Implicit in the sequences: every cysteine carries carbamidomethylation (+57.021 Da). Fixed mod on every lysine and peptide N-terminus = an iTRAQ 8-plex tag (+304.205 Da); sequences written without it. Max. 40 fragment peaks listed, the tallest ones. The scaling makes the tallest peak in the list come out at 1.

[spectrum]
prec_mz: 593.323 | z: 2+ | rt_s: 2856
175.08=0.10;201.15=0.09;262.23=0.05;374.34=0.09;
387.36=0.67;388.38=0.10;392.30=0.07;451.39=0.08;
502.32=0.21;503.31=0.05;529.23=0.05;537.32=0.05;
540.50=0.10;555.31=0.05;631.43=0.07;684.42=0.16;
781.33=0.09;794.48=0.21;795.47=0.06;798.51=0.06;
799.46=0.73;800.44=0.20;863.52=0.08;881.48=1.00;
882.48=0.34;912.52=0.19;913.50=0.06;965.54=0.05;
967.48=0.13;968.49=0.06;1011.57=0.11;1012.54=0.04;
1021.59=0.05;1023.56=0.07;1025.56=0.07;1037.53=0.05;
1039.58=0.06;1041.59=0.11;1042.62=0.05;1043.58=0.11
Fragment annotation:
y1: 175.08
y3: 387.36
y3 M+1: 388.38
b1: 392.30
y4: 502.32
y4 M+1: 503.31
b2-H2O: 537.32
b2: 555.31
y5: 631.43
b3: 684.42
b4-H2O: 781.33
y6: 794.48
y6 M+1: 795.47
b4: 799.46
b4 M+1: 800.44
b5: 912.52
b5 M+1: 913.50
b6: 1011.57
b6 M+1: 1012.54
Possible identities:
- SYEDLVR, 99%
Formula: C45[13C]7H84N13[15N]O17
Calculated mass: 1184.6344 Da
Matched intensity: 54%
Bonds covered: 6 of 6

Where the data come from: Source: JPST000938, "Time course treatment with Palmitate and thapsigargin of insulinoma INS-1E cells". Organism(s): Rattus rattus. Conditions of this sample: material: INS-1E insulinoma cells; strain: INS-1E. Peptides were produced with trypsin as the protease. Measured on LTQ Orbitrap Velos (CID). Fragments were measured at unit resolution, so match them within 0.5 m/z.